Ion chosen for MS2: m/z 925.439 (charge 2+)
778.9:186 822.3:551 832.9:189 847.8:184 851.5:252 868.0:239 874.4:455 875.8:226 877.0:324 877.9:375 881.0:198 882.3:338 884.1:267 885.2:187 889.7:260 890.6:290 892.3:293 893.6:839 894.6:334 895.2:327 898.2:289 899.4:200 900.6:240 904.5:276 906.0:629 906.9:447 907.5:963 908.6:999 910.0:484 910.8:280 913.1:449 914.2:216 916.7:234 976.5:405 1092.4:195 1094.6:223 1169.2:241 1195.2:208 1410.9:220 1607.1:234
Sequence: IQSDDGSM(ox)TM(ox)QLAPVPK (prob. 0.50)
Observed mass: 1848.863 Da
Peak labels:
* 916.7 = prec-H2O++

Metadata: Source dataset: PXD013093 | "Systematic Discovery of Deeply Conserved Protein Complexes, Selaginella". Organism: Selaginella moellendorffii. Conditions of this sample: run type: fraction series; material: green tissue; extract: native protein extract, size exclusion chromatography; fraction: SEC fraction 20. The proteins underwent trypsin digestion. Spectrometer: Orbitrap Fusion Lumos. Fragment m/z values are accurate only to about 0.5.